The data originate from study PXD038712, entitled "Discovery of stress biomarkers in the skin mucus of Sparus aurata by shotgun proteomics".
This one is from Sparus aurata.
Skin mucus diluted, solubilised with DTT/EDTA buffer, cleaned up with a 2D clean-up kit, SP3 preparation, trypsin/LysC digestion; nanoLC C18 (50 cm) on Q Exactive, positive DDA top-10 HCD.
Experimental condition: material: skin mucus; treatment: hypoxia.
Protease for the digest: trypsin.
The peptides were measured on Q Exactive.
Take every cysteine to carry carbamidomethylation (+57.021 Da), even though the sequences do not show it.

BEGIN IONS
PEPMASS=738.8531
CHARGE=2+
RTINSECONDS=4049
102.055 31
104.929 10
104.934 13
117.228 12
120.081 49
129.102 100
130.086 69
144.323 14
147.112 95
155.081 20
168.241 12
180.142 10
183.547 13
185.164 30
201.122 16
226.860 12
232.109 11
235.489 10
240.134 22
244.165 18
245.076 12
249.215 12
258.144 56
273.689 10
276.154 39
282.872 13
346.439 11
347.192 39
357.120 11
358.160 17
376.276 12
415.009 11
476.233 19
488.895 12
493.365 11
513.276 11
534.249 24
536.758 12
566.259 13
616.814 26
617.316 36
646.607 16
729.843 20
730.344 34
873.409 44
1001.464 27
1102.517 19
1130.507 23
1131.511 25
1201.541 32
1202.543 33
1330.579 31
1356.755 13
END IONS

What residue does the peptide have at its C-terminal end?
Lysine, K.

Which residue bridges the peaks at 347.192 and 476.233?
A gap of 129.041 fits glutamate (E), residue mass 129.043.

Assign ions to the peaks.
y(1) +K at 147.112; y(2) +E at 276.154; y(3) +A at 347.192; y(4) +E at 476.233; y(10)²⁺ at 616.814; b(2) +ED at 245.076; b(3) +I at 358.160; b(7) at 873.409; b(8) +Q at 1001.464; b(9) +E at 1130.507; b(10) +A at 1201.541; b(11) +E at 1330.579; y(1)-H2O at 129.102; y(1)-NH3 at 130.086; y(2)-H2O at 258.144; y(9)-NH3 at 1102.517; a(1) at 102.055; precursor-H2O²⁺ at 729.843; precursor-NH3²⁺ at 730.344; y(10)²⁺ M+1 at 617.316; b(9) M+1 at 1131.511; b(10) M+1 at 1202.543

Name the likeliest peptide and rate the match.
EDIERMVQEAEK
Confidence: very high
Next best: none close